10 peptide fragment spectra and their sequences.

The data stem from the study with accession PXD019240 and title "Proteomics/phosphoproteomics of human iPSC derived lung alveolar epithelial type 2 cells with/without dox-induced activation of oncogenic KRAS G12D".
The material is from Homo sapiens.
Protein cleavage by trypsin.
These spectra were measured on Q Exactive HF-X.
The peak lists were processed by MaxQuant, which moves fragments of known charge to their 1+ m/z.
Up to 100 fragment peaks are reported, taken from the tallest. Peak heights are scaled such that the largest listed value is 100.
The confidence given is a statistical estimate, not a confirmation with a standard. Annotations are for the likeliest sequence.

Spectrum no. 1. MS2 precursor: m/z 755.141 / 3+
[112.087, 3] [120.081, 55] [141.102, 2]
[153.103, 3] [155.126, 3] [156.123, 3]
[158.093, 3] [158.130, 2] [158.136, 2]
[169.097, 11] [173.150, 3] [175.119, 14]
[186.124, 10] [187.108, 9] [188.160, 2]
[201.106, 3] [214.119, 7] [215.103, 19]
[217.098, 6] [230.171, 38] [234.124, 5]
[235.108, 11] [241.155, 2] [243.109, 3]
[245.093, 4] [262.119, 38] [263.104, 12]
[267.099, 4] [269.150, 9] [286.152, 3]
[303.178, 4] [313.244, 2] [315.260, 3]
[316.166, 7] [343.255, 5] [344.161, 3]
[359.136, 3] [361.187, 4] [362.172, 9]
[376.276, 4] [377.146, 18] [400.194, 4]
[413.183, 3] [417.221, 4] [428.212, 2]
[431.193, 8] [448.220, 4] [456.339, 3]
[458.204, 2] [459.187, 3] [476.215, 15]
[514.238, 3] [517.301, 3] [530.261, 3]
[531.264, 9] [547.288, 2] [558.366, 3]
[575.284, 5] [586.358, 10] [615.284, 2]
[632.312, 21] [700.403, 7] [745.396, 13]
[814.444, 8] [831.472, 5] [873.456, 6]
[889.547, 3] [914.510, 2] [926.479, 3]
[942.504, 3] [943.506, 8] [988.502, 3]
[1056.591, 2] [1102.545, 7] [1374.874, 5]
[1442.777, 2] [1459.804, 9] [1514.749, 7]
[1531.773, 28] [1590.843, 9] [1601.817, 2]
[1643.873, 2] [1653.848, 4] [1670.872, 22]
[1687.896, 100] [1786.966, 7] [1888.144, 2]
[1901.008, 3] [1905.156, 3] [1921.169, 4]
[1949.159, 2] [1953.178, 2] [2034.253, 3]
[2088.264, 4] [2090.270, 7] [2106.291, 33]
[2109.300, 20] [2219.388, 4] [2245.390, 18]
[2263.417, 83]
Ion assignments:
y1 +K[TMT6plex] 376.276
y9 1374.874
y13 1921.169
b1 +[TMT6plex]-L 343.255
b2 +L 456.339
b5 +YNR 889.547
b13 1888.144
b11-H2O++ 700.403
a1 315.260
p 2263.417
immonium R-NH3 112.087
whole tag 230.171
Rank 1: [TMT6plex]-LLYNRPGTVSSLK[TMT6plex]K[TMT6plex]
How sure: 0.90
Other contenders: none
Modified residues: a TMT 6/10/11-plex tag on the N-terminus, a TMT 6/10/11-plex tag on K13 and a TMT 6/10/11-plex tag on K14
Theoretical neutral mass: 2262.4032 Da
Share of listed intensity explained: 17%
Bond coverage: 4 of 13
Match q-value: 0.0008
Species: Homo sapiens
Measured neutral mass: 2262.401 Da

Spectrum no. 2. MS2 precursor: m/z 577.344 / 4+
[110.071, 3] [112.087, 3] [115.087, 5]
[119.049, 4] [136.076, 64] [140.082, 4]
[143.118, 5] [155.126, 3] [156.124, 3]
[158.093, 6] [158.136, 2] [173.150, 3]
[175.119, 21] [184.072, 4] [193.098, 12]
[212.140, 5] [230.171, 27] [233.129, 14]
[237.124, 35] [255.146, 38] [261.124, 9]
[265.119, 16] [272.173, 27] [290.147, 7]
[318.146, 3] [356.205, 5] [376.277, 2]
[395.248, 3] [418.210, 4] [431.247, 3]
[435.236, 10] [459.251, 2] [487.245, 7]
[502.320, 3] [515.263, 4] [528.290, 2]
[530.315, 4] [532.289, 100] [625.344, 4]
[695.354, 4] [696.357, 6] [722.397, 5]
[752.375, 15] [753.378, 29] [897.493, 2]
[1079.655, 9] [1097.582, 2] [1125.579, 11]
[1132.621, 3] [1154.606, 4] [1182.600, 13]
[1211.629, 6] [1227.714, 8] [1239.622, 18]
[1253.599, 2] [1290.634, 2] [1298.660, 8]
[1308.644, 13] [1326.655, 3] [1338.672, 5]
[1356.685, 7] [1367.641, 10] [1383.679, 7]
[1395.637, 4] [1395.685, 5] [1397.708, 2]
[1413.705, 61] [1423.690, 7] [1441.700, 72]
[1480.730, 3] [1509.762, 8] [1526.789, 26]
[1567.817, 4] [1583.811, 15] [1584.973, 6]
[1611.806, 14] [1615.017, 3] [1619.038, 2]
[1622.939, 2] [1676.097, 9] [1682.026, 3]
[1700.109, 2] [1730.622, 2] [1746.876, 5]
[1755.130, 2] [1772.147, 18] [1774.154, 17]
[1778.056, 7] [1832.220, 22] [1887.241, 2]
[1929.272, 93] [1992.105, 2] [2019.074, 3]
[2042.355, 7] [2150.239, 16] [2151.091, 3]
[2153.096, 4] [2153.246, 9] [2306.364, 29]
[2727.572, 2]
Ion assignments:
y1 +R 175.119
y6 528.290
y7 +P 625.344
y8 +P 722.397
y9 +K[TMT6plex] 1079.655
b3 +[TMT6plex]-SGG 431.247
b4 +V 530.315
b9 1227.714
b10 +K[TMT6plex] 1584.973
b11 +P 1682.026
y1-NH3 158.093
y4-H2O 356.205
a4 502.320
p 2306.364
immonium R-NH3 112.087
whole tag 230.171
Rank 1: [TMT6plex]-SGGVPGAK[TMT6plex]DK[TMT6plex]PPPGAGAR
How sure: 0.90
Other contenders: none
Modified residues: a TMT 6/10/11-plex tag on the N-terminus, a TMT 6/10/11-plex tag on K8 and a TMT 6/10/11-plex tag on K10
Theoretical neutral mass: 2305.3475 Da
Share of listed intensity explained: 12%
Bond coverage: 7 of 17
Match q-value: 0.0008
Species: Homo sapiens
Measured neutral mass: 2305.347 Da

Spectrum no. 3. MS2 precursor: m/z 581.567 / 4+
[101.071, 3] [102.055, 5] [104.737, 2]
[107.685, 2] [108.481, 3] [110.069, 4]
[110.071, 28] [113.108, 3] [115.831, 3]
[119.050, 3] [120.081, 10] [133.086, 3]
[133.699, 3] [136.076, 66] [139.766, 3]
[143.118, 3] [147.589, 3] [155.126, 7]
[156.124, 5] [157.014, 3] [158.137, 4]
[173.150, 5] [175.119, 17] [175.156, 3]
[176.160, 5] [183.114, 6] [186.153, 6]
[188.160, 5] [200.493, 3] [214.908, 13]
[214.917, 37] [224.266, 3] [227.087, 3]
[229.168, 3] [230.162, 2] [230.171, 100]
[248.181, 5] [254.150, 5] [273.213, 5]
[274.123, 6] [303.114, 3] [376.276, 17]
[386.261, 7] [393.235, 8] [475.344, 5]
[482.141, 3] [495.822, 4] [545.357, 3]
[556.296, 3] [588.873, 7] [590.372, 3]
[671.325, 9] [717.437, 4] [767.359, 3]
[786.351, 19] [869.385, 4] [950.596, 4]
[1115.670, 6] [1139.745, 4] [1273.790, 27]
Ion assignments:
y1 +K[TMT6plex] 376.276
y4++ +K[TMT6plex]EQ 495.822
y5++ +V 545.357
y6++ +S 588.873
y7 +P 1273.790
b1 +[TMT6plex]-Y 393.235
b2 +Y 556.296
b3 +D 671.325
b4 +D 786.351
b5-H2O 869.385
immonium Q 101.071
immonium E 102.055
immonium Y 136.076
whole tag 230.171
Rank 1: [TMT6plex]-YYDDTYPSVK[TMT6plex]EQK[TMT6plex]
How sure: 0.99
Other contenders: none
Modified residues: a TMT 6/10/11-plex tag on the N-terminus, a TMT 6/10/11-plex tag on K10 and a TMT 6/10/11-plex tag on K13
Theoretical neutral mass: 2322.2352 Da
Share of listed intensity explained: 51%
Bond coverage: 9 of 12
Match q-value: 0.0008
Species: Homo sapiens
Measured neutral mass: 2322.239 Da

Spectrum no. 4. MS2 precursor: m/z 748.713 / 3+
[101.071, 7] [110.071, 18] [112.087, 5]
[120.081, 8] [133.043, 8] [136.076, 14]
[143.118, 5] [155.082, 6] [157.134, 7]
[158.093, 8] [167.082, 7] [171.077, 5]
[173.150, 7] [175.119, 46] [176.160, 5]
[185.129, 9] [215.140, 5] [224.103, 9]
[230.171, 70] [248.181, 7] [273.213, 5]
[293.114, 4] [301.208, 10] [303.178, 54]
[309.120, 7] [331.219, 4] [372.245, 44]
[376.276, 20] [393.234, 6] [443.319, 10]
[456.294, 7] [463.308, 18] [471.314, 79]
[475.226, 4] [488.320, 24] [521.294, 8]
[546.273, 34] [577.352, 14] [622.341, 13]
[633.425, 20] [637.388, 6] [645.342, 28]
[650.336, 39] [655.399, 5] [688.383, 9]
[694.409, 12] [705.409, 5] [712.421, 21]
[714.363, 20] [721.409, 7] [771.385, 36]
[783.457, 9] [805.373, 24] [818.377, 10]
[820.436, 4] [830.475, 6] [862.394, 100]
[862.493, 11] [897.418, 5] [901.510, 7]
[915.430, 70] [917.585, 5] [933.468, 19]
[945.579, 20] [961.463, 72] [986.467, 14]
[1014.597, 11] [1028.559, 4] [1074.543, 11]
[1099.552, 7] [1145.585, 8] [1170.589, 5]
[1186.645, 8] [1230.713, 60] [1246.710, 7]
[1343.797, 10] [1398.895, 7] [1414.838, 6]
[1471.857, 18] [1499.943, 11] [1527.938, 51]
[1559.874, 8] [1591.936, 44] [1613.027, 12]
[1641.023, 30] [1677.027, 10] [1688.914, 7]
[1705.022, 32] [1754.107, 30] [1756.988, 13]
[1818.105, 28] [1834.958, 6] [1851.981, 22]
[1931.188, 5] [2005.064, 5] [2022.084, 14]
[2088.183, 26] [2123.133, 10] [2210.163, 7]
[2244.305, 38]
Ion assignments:
y1 +R 175.119
y3 +GA 303.178
y5 +GD 475.226
y9 818.377
y10 +P 915.430
y11 +A 986.467
y12 +L 1099.552
y13 +A 1170.589
b4 546.273
b5 +V 645.342
b6 +C[Carbamidomethyl] 805.373
b7 +G 862.394
b8 +V 961.463
b9 +L 1074.543
b10 +A 1145.585
y1-NH3 158.093
y10-H2O 897.418
a8 933.468
immonium R-NH3 112.087
immonium C(cam) 133.043
whole tag 230.171
Rank 1: [TMT6plex]-GSGDVC[Carbamidomethyl]GVLALAPGTNAGDGAR
How sure: 0.99
Other contenders: none
Modified residues: a TMT 6/10/11-plex tag on the N-terminus and carbamidomethylation on C6
Theoretical neutral mass: 2243.1167 Da
Share of listed intensity explained: 34%
Bond coverage: 13 of 21
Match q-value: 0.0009
Species: Homo sapiens
Measured neutral mass: 2243.117 Da

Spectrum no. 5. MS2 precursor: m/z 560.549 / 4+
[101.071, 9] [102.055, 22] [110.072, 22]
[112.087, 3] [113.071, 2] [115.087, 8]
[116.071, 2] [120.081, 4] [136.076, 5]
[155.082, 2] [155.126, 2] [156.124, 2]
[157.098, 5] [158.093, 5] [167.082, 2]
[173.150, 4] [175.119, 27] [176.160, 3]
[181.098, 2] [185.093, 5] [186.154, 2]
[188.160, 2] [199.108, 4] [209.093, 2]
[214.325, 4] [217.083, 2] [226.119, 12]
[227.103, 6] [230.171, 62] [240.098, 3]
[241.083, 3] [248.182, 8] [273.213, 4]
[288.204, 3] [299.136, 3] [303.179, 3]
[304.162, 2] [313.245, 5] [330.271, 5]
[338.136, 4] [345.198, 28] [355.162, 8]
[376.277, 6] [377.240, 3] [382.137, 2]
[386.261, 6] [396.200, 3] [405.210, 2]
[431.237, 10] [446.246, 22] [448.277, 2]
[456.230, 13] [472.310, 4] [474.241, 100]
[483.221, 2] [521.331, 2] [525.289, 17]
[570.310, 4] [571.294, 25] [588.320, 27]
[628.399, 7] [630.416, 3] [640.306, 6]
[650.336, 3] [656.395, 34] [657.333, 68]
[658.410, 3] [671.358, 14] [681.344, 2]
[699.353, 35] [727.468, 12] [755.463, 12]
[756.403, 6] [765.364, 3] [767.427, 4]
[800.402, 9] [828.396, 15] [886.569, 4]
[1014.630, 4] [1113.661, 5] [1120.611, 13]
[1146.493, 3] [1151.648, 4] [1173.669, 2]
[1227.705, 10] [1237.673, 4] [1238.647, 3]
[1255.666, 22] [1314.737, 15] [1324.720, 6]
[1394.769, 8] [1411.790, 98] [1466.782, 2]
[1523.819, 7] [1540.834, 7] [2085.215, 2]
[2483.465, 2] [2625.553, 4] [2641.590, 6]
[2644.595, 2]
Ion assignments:
y1 +R 175.119
y2 +Q 303.179
y3 +Q 431.237
y5 +PE 657.333
y6 +V 756.403
y7 +K[TMT6plex] 1113.661
y8 +N 1227.705
y9 +S 1314.737
y10 +P 1411.790
y11 +E 1540.834
b1 +[TMT6plex]-D 345.198
b2 +E 474.241
b3 +P 571.294
b4 +Q 699.353
b5 +E 828.396
y1-NH3 158.093
y5-NH3 640.306
y10-NH3 1394.769
y11-NH3 1523.819
b2-H2O 456.230
b4-H2O 681.344
a2 446.246
a4 671.358
a5 800.402
int. PS-CO 157.098
int. PS-H2O 167.082
int. PS 185.093
int. EP-CO 199.108
int. EP-H2O 209.093
int. PQ 226.119
int. EP 227.103
int. PSN 299.136
int. EPQ 355.162
int. NK[TMT6plex] 472.310
int. PEQQ 483.221
int. PSNK[TMT6plex] 656.395
int. SNK[TMT6plex]V 658.410
int. PSNK[TMT6plex]V 755.463
immonium Q 101.071
immonium E 102.055
immonium R-NH3 112.087
whole tag 230.171
Rank 1: [TMT6plex]-DEPQEPSNK[TMT6plex]VPEQQR
How sure: 0.99
Other contenders: none
Modified residues: a TMT 6/10/11-plex tag on the N-terminus and a TMT 6/10/11-plex tag on K9
Theoretical neutral mass: 2238.1646 Da
Share of listed intensity explained: 71%
Bond coverage: 13 of 14
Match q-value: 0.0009
Species: Homo sapiens
Measured neutral mass: 2238.167 Da

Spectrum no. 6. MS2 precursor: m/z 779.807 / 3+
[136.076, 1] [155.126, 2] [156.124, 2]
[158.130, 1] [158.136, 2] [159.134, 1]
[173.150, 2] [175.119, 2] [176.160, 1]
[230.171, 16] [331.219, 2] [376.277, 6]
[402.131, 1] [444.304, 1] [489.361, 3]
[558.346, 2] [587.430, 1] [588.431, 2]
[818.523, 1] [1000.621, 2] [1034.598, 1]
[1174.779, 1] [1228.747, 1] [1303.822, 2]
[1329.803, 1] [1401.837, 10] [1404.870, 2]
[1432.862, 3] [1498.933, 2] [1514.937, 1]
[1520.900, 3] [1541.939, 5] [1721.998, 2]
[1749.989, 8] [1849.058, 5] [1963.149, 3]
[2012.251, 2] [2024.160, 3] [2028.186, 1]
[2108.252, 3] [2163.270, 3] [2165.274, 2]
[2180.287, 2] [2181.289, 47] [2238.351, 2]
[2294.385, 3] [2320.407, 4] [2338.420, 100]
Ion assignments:
y1 +K[TMT6plex] 376.277
y2 +L 489.361
y3 +V 588.431
y5 +TE 818.523
y7 +ES 1034.598
y9 +K[TMT6plex]E 1520.900
b1 +[TMT6plex]-K[TMT6plex] 587.430
b4 +TEK[TMT6plex] 1174.779
b5 +E 1303.822
b6 +E 1432.862
b9 +STE 1749.989
b10 +V 1849.058
a6 1404.870
a9 1721.998
whole tag 230.171
Rank 1: [TMT6plex]-K[TMT6plex]TEK[TMT6plex]EESTEVLK[TMT6plex]
How sure: 0.90
Other contenders: none
Modified residues: a TMT 6/10/11-plex tag on the N-terminus, a TMT 6/10/11-plex tag on K1, a TMT 6/10/11-plex tag on K4 and a TMT 6/10/11-plex tag on K12
Theoretical neutral mass: 2336.3974 Da
Share of listed intensity explained: 21%
Bond coverage: 9 of 11
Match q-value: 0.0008
Species: Homo sapiens
Measured neutral mass: 2336.399 Da

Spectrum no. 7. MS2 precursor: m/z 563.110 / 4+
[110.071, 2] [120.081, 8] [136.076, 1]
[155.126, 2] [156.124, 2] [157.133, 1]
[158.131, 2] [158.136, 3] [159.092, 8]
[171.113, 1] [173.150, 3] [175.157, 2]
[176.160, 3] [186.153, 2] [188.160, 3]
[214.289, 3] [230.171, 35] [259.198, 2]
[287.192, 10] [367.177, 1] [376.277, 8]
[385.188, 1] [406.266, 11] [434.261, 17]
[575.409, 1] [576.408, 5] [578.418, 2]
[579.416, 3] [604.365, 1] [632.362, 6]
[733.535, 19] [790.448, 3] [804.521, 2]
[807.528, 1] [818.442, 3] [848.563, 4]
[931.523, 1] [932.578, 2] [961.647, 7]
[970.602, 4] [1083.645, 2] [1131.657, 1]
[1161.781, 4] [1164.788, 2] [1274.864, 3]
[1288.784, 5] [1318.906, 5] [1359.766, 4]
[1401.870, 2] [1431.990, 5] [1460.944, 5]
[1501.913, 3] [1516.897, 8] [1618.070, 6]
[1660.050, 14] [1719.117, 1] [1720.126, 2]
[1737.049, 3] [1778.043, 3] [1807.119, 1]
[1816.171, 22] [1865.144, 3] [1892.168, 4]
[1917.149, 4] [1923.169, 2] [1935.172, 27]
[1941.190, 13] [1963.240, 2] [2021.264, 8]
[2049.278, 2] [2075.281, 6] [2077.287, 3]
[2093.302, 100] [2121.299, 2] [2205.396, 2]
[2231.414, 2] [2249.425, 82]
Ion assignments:
y1 +K[TMT6plex] 376.277
y2 +K[TMT6plex] 733.535
y3 +D 848.563
y4 +L 961.647
y5 +K[TMT6plex] 1318.906
y6 +L 1431.990
y7 +W 1618.070
y8 +T 1719.117
y9 +P 1816.171
y10 +F 1963.240
b1 +[TMT6plex]-G 287.192
b2 +F 434.261
b4 +PT 632.362
b5 +W 818.442
b6 +L 931.523
b7 +K[TMT6plex] 1288.784
b8 +L 1401.870
b9 +D 1516.897
a1 259.198
a2 406.266
a4 604.365
a5 790.448
p 2249.425
int. PTW-H2O 367.177
int. PTW 385.188
immonium F 120.081
immonium W 159.092
whole tag 230.171
y8 M+1 1720.126
Rank 1: [TMT6plex]-GFPTWLK[TMT6plex]LDK[TMT6plex]K[TMT6plex]
How sure: 0.99
Other contenders: none
Modified residues: a TMT 6/10/11-plex tag on the N-terminus, a TMT 6/10/11-plex tag on K7, a TMT 6/10/11-plex tag on K10 and a TMT 6/10/11-plex tag on K11
Theoretical neutral mass: 2248.4119 Da
Share of listed intensity explained: 51%
Bond coverage: 10 of 10
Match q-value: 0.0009
Species: Homo sapiens
Measured neutral mass: 2248.411 Da

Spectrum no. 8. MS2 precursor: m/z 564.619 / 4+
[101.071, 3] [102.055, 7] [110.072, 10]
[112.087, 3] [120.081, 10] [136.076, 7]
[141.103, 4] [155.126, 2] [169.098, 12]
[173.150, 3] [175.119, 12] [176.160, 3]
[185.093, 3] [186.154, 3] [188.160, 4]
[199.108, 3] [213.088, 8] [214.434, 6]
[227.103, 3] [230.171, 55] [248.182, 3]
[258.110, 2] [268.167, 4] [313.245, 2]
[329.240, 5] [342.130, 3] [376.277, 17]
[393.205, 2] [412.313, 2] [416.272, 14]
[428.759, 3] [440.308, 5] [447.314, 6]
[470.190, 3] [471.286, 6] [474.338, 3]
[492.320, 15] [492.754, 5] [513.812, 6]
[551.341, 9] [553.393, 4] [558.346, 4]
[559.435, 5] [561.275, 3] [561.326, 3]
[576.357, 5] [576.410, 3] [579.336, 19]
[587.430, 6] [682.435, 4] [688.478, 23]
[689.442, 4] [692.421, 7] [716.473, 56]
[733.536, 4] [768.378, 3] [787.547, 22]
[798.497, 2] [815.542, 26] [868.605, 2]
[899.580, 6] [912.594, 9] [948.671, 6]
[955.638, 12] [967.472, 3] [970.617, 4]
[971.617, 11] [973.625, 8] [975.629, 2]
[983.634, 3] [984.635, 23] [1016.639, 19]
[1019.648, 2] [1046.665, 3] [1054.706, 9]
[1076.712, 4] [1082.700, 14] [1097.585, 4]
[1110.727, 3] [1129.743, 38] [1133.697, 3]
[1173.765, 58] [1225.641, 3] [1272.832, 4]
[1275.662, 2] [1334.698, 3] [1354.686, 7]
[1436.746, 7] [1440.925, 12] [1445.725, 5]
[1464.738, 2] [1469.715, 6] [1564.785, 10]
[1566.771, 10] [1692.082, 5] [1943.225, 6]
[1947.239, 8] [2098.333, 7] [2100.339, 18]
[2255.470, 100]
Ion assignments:
y1 +K[TMT6plex] 376.277
y2 +K[TMT6plex] 733.536
y4++ +TL 474.338
y5 +E 1076.712
y6 +P 1173.765
y7 +V 1272.832
y9 +PA 1440.925
b1 +[TMT6plex]-K[TMT6plex] 587.430
b2 +E 716.473
b3 +V 815.542
b4 +P 912.594
b5 +A 983.634
b5++ 492.320
b6 +V 1082.700
a1 559.435
a2 688.478
a3 787.547
a5 955.638
a6 1054.706
p 2255.470
int. VPA 268.167
int. PETLK[TMT6plex] 798.497
immonium E 102.055
whole tag 230.171
Rank 1: [TMT6plex]-K[TMT6plex]EVPAVPETLK[TMT6plex]K[TMT6plex]
How sure: 0.99
Other contenders: none
Modified residues: a TMT 6/10/11-plex tag on the N-terminus, a TMT 6/10/11-plex tag on K1, a TMT 6/10/11-plex tag on K11 and a TMT 6/10/11-plex tag on K12
Theoretical neutral mass: 2254.4436 Da
Share of listed intensity explained: 50%
Bond coverage: 10 of 11
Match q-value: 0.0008
Species: Homo sapiens
Measured neutral mass: 2254.447 Da

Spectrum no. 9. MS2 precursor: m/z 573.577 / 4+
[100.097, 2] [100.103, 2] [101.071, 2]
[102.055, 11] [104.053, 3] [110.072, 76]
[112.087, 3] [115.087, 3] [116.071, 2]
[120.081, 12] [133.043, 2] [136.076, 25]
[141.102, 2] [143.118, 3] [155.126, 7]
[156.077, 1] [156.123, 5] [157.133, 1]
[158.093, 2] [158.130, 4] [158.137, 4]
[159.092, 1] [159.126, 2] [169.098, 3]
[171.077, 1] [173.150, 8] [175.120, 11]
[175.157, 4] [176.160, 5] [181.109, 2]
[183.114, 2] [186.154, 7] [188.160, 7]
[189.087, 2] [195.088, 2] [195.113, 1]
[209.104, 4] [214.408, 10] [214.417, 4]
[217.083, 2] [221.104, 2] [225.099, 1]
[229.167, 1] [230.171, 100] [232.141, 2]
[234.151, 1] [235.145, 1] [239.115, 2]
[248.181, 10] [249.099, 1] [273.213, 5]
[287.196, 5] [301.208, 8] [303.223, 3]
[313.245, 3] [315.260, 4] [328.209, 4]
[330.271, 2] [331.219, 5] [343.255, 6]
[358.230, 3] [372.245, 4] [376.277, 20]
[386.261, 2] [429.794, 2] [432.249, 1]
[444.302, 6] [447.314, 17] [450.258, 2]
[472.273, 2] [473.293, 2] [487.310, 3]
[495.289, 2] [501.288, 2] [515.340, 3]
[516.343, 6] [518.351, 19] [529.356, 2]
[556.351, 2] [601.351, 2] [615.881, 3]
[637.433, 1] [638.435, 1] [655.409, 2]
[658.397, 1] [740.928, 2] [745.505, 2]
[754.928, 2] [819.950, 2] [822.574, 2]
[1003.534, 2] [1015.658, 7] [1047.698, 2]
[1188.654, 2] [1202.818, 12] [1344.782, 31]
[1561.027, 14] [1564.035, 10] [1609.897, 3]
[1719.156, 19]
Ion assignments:
y1 +K[TMT6plex] 376.277
y2 +A 447.314
y3 +A 518.351
y4 +H 655.409
y4++ 328.209
b1 +[TMT6plex]-L 343.255
b3 +VS 529.356
b4 +E 658.397
b5 +K[TMT6plex] 1015.658
b8 +VDD 1344.782
a1 315.260
immonium E 102.055
immonium H 110.072
immonium Y 136.076
whole tag 230.171
Rank 1: [TMT6plex]-LVSEK[TMT6plex]VDDYEHAAK[TMT6plex]
How sure: 0.99
Other contenders: none
Modified residues: a TMT 6/10/11-plex tag on the N-terminus, a TMT 6/10/11-plex tag on K5 and a TMT 6/10/11-plex tag on K14
Theoretical neutral mass: 2290.2777 Da
Share of listed intensity explained: 51%
Bond coverage: 9 of 13
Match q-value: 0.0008
Species: Homo sapiens
Measured neutral mass: 2290.279 Da

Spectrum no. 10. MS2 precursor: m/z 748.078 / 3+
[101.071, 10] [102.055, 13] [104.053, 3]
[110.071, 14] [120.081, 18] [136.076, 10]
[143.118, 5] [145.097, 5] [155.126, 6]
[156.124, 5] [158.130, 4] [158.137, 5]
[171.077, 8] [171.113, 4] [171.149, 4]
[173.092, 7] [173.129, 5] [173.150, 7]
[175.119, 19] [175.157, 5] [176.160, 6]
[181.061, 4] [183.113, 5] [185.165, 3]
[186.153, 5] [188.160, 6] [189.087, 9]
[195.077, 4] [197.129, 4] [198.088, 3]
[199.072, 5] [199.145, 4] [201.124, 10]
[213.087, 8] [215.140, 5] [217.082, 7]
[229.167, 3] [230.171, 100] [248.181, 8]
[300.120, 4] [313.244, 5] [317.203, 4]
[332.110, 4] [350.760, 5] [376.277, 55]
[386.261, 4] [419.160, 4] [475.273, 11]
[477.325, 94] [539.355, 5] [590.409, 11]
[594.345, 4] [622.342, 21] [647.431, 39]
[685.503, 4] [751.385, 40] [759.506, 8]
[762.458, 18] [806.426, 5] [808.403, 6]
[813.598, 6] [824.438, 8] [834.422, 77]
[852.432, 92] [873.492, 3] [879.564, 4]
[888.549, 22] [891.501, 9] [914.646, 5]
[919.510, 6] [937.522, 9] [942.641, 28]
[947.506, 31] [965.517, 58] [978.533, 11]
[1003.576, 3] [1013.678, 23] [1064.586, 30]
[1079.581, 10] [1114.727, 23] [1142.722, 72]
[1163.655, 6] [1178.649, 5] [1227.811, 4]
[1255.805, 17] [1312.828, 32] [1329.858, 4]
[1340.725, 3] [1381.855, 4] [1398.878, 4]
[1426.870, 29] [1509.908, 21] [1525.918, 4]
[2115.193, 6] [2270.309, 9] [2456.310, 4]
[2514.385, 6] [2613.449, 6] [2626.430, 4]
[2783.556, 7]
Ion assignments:
y1 +K[TMT6plex] 376.277
y2 +T 477.325
y3 +I 590.409
y4 +G 647.431
y5 +D 762.458
y6 +E 891.501
y7 +S 978.533
y8 +T 1079.581
y9 +V 1178.649
b1 +[TMT6plex]-S 317.203
b3 +TG 475.273
b4 +F 622.342
b5 +E 751.385
b6 +T 852.432
b7 +L 965.517
b8 +V 1064.586
b9 +V 1163.655
y6-H2O 873.492
b6-H2O 834.422
b7-H2O 947.506
a4 594.345
a6 824.438
a7 937.522
int. GI-CO 143.118
int. TS-H2O 171.077
int. GI 171.113
int. VV-CO 171.149
int. VT-CO 173.129
int. VT-H2O 183.113
int. TS 189.087
int. TL-H2O 197.129
int. SE-H2O 199.072
int. VV 199.145
int. VT 201.124
int. TL 215.140
int. SE 217.082
int. SED 332.110
immonium E 102.055
immonium F 120.081
whole tag 230.171
Rank 1: [TMT6plex]-STGFETLVVTSEDGITK[TMT6plex]
How sure: 0.99
Other contenders: none
Modified residues: a TMT 6/10/11-plex tag on the N-terminus and a TMT 6/10/11-plex tag on K17
Theoretical neutral mass: 2241.2146 Da
Share of listed intensity explained: 61%
Bond coverage: 15 of 16
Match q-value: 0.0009
Species: Homo sapiens
Measured neutral mass: 2241.212 Da